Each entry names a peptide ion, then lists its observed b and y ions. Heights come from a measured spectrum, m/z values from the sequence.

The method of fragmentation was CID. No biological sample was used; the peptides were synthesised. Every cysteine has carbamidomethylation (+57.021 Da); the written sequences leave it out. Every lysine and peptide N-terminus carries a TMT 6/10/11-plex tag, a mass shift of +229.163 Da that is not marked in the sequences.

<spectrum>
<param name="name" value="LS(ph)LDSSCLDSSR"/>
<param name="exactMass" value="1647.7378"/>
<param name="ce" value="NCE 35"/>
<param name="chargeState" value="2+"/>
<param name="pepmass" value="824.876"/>
<mz_array>262.151 343.254 349.183 369.166 412.682 464.210 510.253 513.711 577.294 623.337 653.753 737.325 738.364 911.389 912.428 1026.416 1072.458 1139.500 1185.542 1300.569 1306.498 1474.633</mz_array>
<intensity_array>2 23 46 1 37 5 4 2 7 5 3 13 49 100 30 21 12 45 7 28 16 10</intensity_array>
<ann>"y2" "b1" "y3" "y6(2+)" "y7(2+)" "y4" "b2" "y9(2+)" "y5" "b3" "y11(2+)" "y6" "b4" "y8" "b6" "y9" "b7" "y10" "b8" "b9" "y11" "b11"</ann>
</spectrum>

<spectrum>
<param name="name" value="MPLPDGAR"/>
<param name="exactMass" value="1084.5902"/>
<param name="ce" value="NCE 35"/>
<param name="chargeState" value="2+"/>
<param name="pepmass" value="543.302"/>
<mz_array>175.119 303.178 361.211 458.263 515.257 571.348 725.394 783.427 840.449 911.486</mz_array>
<intensity_array>9 87 45 2 4 23 72 100 3 8</intensity_array>
<ann>"y1" "y3" "b1" "b2" "y5" "b3" "y7" "b5" "b6" "b7"</ann>
</spectrum>

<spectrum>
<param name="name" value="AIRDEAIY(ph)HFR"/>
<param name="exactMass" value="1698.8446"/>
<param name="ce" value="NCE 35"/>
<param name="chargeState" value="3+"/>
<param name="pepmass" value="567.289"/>
<mz_array>175.119 230.127 285.700 301.207 322.187 343.213 351.642 408.184 414.291 443.702 459.246 499.795 621.310 643.788 685.419 689.840 700.330 702.276 763.374 814.462 815.360 885.499 886.397 998.583 1015.440 1130.467 1241.613</mz_array>
<intensity_array>7 5 11 6 10 99 2 100 9 45 13 33 22 2 9 18 6 24 21 3 26 2 32 11 8 2 2</intensity_array>
<ann>"y1" "y3(2+)" "b3(2+)" "b1" "y2" "b4(2+)" "y4(2+)" "y5(2+)" "b2" "y6(2+)" "y3" "b7(2+)" "b8(2+)" "y9(2+)" "b4" "b9(2+)" "y10(2+)" "y4" "b10(2+)" "b5" "y5" "b6" "y6" "b7" "y7" "y8" "b8"</ann>
</spectrum>

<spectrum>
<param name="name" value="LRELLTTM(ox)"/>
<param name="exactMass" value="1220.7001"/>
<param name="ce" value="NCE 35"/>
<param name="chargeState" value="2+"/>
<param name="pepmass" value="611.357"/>
<mz_array>267.101 343.254 368.149 371.245 427.787 478.311 481.233 499.355 528.834 594.317 628.398 723.359 741.482 854.566 879.460 955.614 1056.661</mz_array>
<intensity_array>18 6 10 9 27 31 5 8 100 11 17 2 14 35 9 31 21</intensity_array>
<ann>"y2" "b1" "y3" "b4(2+)" "b5(2+)" "b6(2+)" "y4" "b2" "b7(2+)" "y5" "b3" "y6" "b4" "b5" "y7" "b6" "b7"</ann>
</spectrum>

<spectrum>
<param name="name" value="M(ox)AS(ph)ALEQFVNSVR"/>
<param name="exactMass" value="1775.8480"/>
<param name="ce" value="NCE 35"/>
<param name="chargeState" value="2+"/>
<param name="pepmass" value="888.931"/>
<mz_array>361.219 377.206 448.243 475.262 489.754 546.296 574.331 615.241 665.314 686.278 700.832 721.399 799.362 849.458 928.405 978.500 1056.463 1091.584 1162.621 1203.532 1302.600 1329.620 1400.657 1416.643 1503.675 1602.744</mz_array>
<intensity_array>3 9 4 10 7 3 7 2 1 92 7 11 38 100 10 17 5 12 29 6 11 3 4 2 1 2</intensity_array>
<ann>"y3" "b1" "b2" "y4" "y8(2+)" "y9(2+)" "y5" "b3" "y11(2+)" "b4" "y12(2+)" "y6" "b5" "y7" "b6" "y8" "b7" "y9" "y10" "b8" "b9" "y11" "y12" "b10" "b11" "b12"</ann>
</spectrum>